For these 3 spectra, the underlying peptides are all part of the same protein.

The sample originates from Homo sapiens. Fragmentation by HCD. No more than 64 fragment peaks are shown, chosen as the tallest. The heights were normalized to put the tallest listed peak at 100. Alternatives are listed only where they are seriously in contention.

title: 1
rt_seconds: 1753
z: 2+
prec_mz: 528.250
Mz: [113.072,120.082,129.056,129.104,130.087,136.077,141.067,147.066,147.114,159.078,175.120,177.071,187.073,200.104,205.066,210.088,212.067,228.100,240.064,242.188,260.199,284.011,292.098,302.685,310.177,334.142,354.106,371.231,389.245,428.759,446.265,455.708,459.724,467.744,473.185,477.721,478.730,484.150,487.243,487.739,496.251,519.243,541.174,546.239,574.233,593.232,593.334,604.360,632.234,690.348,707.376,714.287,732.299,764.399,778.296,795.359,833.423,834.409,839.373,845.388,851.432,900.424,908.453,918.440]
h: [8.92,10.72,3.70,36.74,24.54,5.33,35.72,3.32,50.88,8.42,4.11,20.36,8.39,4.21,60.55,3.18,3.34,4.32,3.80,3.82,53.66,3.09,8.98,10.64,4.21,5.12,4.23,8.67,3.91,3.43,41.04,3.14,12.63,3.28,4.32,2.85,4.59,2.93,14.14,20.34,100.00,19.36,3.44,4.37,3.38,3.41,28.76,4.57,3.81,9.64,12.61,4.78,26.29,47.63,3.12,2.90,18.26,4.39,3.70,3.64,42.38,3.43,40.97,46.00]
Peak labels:
y1 +K 147.114
y2 +I 260.199
y3 +E 389.245
y4 +G 446.265
y5 +F 593.334
y6 +N 707.376
y7 +G 764.399
y8 +S 851.432
y9 +G 908.453
b2 +M[+15.9949]G 205.066
b3 +S 292.098
y1-H2O 129.104
y1-NH3 130.087
y2-H2O 242.188
y3-H2O 371.231
y6-NH3 690.348
y8-H2O 833.423
y8-NH3 834.409
b2-CH4SO 141.067
b3-CH4SO 228.100
b6-CH4SO 546.239
b8-CH4SO 732.299
b8-H2O 778.296
b9-CH4SO 845.388
a2 177.071
precursor-CH4SO++ 496.251
precursor-H2O++ 519.243
int GE-CO 159.078
int GE 187.073
int FGE 334.142
imm. F 120.082
Top candidate: M[+15.9949]GSGNFGEIK - very high

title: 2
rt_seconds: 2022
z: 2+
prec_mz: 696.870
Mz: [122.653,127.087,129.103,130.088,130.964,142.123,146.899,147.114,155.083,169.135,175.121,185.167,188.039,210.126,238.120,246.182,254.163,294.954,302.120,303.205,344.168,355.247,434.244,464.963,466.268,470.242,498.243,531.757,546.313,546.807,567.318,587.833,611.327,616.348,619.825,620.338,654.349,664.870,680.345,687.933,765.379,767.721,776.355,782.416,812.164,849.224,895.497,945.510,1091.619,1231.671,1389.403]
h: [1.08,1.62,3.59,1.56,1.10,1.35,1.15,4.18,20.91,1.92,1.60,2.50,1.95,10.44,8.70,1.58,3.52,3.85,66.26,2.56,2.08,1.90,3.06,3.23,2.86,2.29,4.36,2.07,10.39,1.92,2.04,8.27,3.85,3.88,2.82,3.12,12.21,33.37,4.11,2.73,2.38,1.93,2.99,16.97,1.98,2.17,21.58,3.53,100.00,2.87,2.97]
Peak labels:
y1 +K 147.114
y2 +V 246.182
y3 +G 303.205
y4 +Y 466.268
y5 +T 567.318
y6 +S 654.349
y7 +Q 782.416
y8 +I 895.497
y10 +PV 1091.619
y10++ 546.313
y11++ +M[+15.9949] 619.825
b2 +PG 155.083
b3 +M[+15.9949] 302.120
b5 +PV 498.243
b6 +I 611.327
y1-H2O 129.103
y1-NH3 130.088
y7-NH3 765.379
y11-CH4SO++ 587.833
y12-CH4SO 1231.671
b3-CH4SO 238.120
b5-CH4SO 434.244
a2 127.087
precursor-CH4SO++ 664.870
int M[+15.9949]PV 344.168
Top candidate: PGM[+15.9949]PVIQSTYGVK - very high

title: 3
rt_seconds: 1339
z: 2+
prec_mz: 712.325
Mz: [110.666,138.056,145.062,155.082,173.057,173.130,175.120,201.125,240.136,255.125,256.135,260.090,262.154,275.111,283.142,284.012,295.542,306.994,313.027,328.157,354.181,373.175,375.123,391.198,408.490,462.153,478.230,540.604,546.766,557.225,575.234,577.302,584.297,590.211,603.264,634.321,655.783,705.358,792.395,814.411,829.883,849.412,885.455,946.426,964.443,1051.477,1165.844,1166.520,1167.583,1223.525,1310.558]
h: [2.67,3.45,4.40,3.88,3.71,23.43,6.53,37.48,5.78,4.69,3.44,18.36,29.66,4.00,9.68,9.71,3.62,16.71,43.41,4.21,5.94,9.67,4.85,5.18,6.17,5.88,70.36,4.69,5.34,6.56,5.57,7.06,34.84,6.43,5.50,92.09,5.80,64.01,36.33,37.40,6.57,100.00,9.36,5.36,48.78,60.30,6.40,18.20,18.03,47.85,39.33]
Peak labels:
y1 +R 175.120
y2 +S 262.154
y3 +E 391.198
y4 +S 478.230
y5 +V 577.302
y6 +G 634.321
y7 +A 705.358
y8 +S 792.395
y9 +G 849.412
y10 +D 964.443
y11 +S 1051.477
y13 +GD 1223.525
y14 +S 1310.558
y14++ 655.783
b2 +LS 201.125
b4 +GD 373.175
b6 +SD 575.234
b11 946.426
y13-H2O++ 603.264
b3-H2O 240.136
b6-H2O 557.225
a2 173.130
int SG 145.062
int GD 173.057
int SGD 260.090
Top candidate: LSGDSDGSAGVSESR - very high

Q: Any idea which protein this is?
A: Transcription factor SOX-5 (SOX5, P35711).

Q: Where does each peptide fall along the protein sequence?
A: MGSGNFGEIK (180-189), LSGDSDGSAGVSESR (527-541), PGMPVIQSTYGVK (704-716).

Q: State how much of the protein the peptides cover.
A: 5% of the protein: 38 of 763 residues.